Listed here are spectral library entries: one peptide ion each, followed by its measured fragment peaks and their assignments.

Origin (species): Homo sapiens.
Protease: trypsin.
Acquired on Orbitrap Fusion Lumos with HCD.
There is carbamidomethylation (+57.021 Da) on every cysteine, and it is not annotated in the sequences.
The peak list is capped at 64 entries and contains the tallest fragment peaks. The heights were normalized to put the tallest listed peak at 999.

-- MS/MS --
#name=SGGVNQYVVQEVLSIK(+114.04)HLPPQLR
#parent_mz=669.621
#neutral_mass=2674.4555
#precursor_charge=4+
# m/z	intensity	ion
610.369	999	y5
178.213	620
708.430	548	y11 2+
822.486	377	y13 2+
886.510	363	y14 2+
652.388	341	y10 2+ 13C
936.549	339	y15 2+ 13C
985.575	289	y16 2+
757.964	279	y12 2+
878.001	253	y14-NH3 2+
651.890	251	y10 2+
936.044	248	y15 2+
1067.615	237
805.394	233	b8
723.458	195	y6
860.514	174	y7
305.686	170	y5 2+
706.315	164	b7
552.325	159
513.317	153	y4
1102.649	141	y8
813.473	139	y13-H2O 2+
543.254	131	b6
1302.757	131	y10
273.158	130
243.108	129	int(NQ)
202.081	125	b3
228.134	122	int(VQ)
585.339	122
357.178	120	int(VQE)
175.118	118	y1
230.138	104
1949.654	101
690.077	101
1903.327	92
235.141	91
509.203	84
427.297	83
337.193	80
433.520	79
319.062	77
221.955	74
ID confidence: firm